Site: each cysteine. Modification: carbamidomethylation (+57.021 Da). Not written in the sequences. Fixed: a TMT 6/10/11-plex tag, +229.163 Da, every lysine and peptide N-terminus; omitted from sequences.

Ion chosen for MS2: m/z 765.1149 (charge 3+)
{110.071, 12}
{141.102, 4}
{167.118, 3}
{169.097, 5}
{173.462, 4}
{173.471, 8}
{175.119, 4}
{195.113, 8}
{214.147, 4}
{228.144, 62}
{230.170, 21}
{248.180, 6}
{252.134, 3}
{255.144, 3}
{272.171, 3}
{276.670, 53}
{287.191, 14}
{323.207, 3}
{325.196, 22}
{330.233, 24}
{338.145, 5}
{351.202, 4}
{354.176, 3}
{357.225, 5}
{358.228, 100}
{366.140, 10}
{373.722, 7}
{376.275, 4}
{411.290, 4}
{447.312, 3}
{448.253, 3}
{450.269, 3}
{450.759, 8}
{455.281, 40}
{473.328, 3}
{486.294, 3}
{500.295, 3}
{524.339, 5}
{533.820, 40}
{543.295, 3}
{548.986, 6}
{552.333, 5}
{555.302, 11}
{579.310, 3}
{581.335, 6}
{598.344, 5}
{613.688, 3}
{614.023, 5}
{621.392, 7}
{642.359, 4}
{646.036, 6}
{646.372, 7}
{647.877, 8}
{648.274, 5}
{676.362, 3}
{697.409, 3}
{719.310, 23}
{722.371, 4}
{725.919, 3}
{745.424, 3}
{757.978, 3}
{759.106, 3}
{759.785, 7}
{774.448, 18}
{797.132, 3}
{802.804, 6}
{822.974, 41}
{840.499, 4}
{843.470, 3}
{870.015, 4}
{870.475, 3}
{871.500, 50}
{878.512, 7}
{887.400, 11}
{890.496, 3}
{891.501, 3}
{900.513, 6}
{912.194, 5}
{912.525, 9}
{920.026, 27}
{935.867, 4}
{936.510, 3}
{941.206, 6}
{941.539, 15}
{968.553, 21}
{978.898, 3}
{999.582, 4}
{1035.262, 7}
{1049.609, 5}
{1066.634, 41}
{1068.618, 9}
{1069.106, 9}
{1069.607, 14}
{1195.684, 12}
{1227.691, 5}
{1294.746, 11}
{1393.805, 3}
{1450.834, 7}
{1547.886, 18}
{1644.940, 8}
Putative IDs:
  GAPPPPPGVVEPGKPWPR - secure, 99%
Modified residues: only the fixed ones
Molecular formula: C103[13C]8H171N25[15N]2O25
Monoisotopic mass: 2292.3149 Da
Matched intensity: 60%
Backbone bonds with an ion: 14 of 17
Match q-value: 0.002
From protein: Putative signal recognition particle protein (CTHT_0006870, G0RYJ0)
Position in protein: 194-211
Precursor neutral mass: 2292.323 Da
Order taken from the database: P12-K14, P15-W16
Interpreted peaks: 175.12: y1; 272.17: y2; 555.30: y4; 1066.63: y7; 533.82: y7²⁺; 1195.68: y8; 598.34: y8²⁺; 1294.75: y9; 647.88: y9²⁺; 1393.81: y10; 697.41: y10²⁺; 1450.83: y11; 725.92: y11²⁺; 1547.89: y12; 774.45: y12²⁺; 1644.94: y13; 822.97: y13²⁺; 871.50: y14²⁺; 920.03: y15²⁺; 613.69: y15³⁺; 968.55: y16²⁺; 646.04: y16³⁺; 287.19: b1; 358.23: b2; 455.28: b3; 552.33: b4; 900.51: b8; 999.58: b9; 1227.69: b11; 870.02: b14²⁺; 255.14: y2-NH3; 1049.61: y7-NH3; 330.23: a2; 524.34: a4; 759.11: parent-H2O³⁺; 141.10: int AP-CO; 167.12: int PP-CO; 169.10: int AP; 195.11: int PP; 252.13: int PPG; 351.20: int PPGV; 448.25: int PPPGV; 450.27: int PPGVV; 543.30: int PPPPPG; 579.31: int PPGVVE; 230.17: tag ion; 614.02: y15³⁺ 13C; 646.37: y16³⁺ 13C

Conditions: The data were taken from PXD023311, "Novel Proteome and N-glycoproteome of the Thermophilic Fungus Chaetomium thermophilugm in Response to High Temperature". The biological material was derived from Thermochaetoides thermophila. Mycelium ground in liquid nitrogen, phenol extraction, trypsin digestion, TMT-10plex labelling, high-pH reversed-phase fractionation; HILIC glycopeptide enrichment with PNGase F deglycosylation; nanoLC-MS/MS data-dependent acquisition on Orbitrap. Recorded for this sample: strain: CGMCC 3.17990; material: mycelium; medium: CCM medium; time: 3 days growth; temperature: 30, 50 and 55 °C mixed in one TMT set; fraction: 18. The protein sample was treated with trypsin for digestion. These are HCD spectra acquired on Q Exactive Plus.